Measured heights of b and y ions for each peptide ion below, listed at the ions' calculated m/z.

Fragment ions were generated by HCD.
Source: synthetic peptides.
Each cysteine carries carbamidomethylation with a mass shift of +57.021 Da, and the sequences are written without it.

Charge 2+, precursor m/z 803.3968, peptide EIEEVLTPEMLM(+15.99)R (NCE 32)
175.119 220 y1
243.134 300 b2
372.177 300 b3
396.691 30 y6(2+)
447.215 30 y7(2+)
501.219 380 b4
566.279 160 y4
600.288 170 b5
713.372 20 b6
792.374 999 y6
893.422 859 y7
1006.506 949 y8
1105.574 280 y9
1234.617 130 y10
1363.660 120 y11

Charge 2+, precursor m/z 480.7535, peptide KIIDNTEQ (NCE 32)
147.076 999 y1
242.186 40 b2
276.119 40 y2
292.674 10 b5(2+)
355.270 170 b3
377.167 20 y3
470.297 120 b4
584.340 60 b5
685.388 120 b6
814.430 140 b7

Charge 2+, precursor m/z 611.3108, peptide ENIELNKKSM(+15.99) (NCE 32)
166.053 190 y1
244.093 999 b2
253.085 270 y2
357.177 170 b3
368.705 50 y6(2+)
381.180 330 y3
433.226 140 y7(2+)
486.219 100 b4
489.768 280 y8(2+)
509.275 240 y4
528.788 50 b9(2+)
546.790 210 y9(2+)
623.318 480 y5
736.402 549 y6
865.445 649 y7
978.529 190 y8
1056.568 50 b9

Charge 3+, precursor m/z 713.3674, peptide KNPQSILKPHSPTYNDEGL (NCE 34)
132.102 794 y1
189.123 999 y2
243.145 346 b2
318.166 51 y3
340.198 38 b3
468.257 90 b4
555.289 103 b5
572.335 90 b10(2+)
615.851 141 b11(2+)
668.373 128 b6
714.902 141 b13(2+)
781.457 115 b7
796.433 90 b14(2+)
853.455 115 b15(2+)
908.400 26 y8
909.552 90 b8
910.968 192 b16(2+)
948.479 26 y17(2+)
975.489 77 b17(2+)
1004.000 38 b18(2+)
1143.663 38 b10
1230.695 38 b11

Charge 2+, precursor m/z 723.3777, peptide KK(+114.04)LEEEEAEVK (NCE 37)
147.113 979 y1
246.181 999 y2
371.240 669 b2
375.224 180 y3
436.230 130 b6(2+)
446.261 390 y4
484.324 250 b3
500.751 220 b7(2+)
536.269 110 b8(2+)
575.304 230 y5
600.791 50 b9(2+)
613.367 200 b4
659.330 40 y10(2+)
704.346 160 y6
742.409 260 b5
833.389 260 y7
871.452 390 b6
962.431 420 y8
1000.495 410 b7
1071.532 460 b8
1075.515 799 y9
1200.574 659 b9
1299.643 140 b10
1317.653 280 y10

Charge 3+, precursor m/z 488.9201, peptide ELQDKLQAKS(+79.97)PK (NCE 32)
147.113 160 y1
243.134 60 b2
244.166 999 y2
305.652 20 y5(2+)
369.681 20 y6(2+)
411.164 90 y3
426.223 40 y7(2+)
490.270 180 y8(2+)
539.259 130 y4
547.784 280 y9(2+)
610.296 270 y5
611.297 70 b10(2+)
611.813 130 y10(2+)
668.355 50 y11(2+)
727.398 20 b6
738.355 50 y6
851.439 100 y7
979.534 10 y8

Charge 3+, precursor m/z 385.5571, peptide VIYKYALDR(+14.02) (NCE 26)
189.135 110 y1
213.160 70 b2
304.162 70 y2
390.224 260 y6(2+)
417.246 110 y3
471.756 310 y7(2+)
488.283 280 y4
528.298 140 y8(2+)
651.346 999 y5
779.441 180 y6
942.504 30 y7

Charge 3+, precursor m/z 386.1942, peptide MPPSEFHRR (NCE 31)
175.119 230 y1
308.177 70 y4(2+)
372.699 20 y5(2+)
416.215 130 y6(2+)
464.741 999 y7(2+)
513.267 350 y8(2+)
831.422 30 y6
928.475 20 y7